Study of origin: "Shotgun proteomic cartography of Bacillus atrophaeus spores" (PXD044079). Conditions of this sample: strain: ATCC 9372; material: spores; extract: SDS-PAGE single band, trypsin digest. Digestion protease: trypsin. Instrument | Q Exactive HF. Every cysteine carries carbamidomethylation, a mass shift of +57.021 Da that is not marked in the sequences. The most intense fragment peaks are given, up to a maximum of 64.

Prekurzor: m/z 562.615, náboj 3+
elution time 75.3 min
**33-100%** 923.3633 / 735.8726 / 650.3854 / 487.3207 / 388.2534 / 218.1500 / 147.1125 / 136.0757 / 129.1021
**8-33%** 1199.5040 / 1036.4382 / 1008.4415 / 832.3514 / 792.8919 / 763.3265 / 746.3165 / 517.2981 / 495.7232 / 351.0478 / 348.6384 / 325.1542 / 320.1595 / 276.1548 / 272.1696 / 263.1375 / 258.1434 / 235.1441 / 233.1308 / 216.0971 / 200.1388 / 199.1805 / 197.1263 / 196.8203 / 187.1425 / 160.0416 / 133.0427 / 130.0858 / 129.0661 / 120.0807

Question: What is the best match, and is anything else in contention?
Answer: TNFREDCLYVGIAK (0.99)

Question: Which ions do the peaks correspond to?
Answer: Imm-F at 120.0807, y1-H2O+ at 129.1021, y1-NH3+ at 130.0858, Imm-C(cam) at 133.0427, Imm-Y at 136.0757, y1+ at 147.1125, y2-H2O+ at 200.1388, b2+ at 216.0971, y2+ at 218.1500, internal YV-CO at 235.1441, internal YV at 263.1375, internal YVG at 320.1595, y4+ at 388.2534, y5+ at 487.3207, y6+ at 650.3854, y12++ at 735.8726, b6-NH3+ at 746.3165, b6+ at 763.3265, y13++ at 792.8919, b7+ at 923.3633, b8+ at 1036.4382, b9+ at 1199.5040